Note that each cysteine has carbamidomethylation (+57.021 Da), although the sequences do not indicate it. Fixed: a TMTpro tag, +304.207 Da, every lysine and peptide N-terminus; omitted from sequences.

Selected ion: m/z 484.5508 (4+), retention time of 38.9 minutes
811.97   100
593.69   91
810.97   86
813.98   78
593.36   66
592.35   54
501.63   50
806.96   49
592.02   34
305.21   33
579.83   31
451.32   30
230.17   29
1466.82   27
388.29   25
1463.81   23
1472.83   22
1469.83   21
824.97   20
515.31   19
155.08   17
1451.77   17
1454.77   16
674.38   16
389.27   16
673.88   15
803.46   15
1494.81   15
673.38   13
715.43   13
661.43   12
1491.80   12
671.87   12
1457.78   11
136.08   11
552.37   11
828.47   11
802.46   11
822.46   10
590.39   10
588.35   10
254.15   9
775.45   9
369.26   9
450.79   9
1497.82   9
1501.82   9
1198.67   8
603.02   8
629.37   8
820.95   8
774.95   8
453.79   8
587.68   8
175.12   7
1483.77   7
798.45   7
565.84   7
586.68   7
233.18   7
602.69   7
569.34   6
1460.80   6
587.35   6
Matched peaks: y1 at 451.32, y4++ at 389.27, y5++ at 453.79, y7 at 1198.67, b1++ at 369.26, b2++ at 450.79, b3++ at 515.31, b4++ at 579.83, b5++ at 629.37, y2-NH3 at 590.39, y3-NH3 at 661.43, imm Y at 136.08, cleaved tag at 305.21
Peptide call: KYEEVARK - 90%
Chemical formula: C69[13C]21H150N16[15N]6O23
Theoretical neutral mass: 1934.1771 Da
Error: -1.5 ppm
Measured neutral mass: 1934.174 Da
Stretches of unproven order: A6-R7

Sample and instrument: The sample under study is from Homo sapiens. The proteins had been digested by trypsin. MS2 spectra: HCD, acquired on Orbitrap Exploris 480.